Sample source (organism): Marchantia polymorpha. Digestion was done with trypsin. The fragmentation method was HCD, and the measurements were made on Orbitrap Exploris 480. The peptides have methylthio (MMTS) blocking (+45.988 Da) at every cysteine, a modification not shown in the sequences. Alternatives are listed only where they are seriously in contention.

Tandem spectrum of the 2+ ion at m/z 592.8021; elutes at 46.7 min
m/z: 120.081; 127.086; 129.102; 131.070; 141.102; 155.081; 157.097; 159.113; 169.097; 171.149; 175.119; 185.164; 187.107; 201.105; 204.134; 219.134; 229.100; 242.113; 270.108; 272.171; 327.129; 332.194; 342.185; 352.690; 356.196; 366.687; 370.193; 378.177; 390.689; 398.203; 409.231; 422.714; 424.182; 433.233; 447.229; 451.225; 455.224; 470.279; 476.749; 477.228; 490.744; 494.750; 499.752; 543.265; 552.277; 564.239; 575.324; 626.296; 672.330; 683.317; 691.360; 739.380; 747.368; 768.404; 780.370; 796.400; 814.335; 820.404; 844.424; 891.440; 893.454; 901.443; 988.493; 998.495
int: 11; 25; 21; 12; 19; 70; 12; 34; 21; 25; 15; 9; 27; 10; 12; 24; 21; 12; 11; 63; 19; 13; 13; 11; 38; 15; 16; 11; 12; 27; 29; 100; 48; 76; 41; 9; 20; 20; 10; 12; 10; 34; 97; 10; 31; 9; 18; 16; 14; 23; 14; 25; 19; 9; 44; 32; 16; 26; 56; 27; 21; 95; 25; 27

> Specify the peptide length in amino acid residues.
It contains 12 residues.

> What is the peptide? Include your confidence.
#1 VSPGPGDKPMIS | confident

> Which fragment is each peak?
219.134 y2
447.229 y4
575.324 y5
747.368 y7
844.424 y8
422.714 y8^2
901.443 y9
451.225 y9^2
998.495 y10
499.752 y10^2
543.265 y11^2
187.107 b2
490.744 y10-H2O^2
169.097 b2-H2O
159.113 a2
242.113 internal SPG
270.108 internal PGD
327.129 internal GPGD
342.185 internal PMI
398.203 internal PGDK
424.182 internal PGPGD
470.279 internal KPMI
552.277 internal PGPGDK
626.296 internal PGDKPM

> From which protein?
Uncharacterized protein (AXG93_3506s1130, A0A176VKF2), residues 97 to 108.

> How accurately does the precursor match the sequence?
The m/z calculates to 592.8026, so the error is -0.9 ppm.

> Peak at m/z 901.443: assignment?
The peak at m/z 901.443 belongs to y9, i.e. the last 9 residues (GPGDKPMIS), charge 1+.

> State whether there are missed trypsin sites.
No missed sites.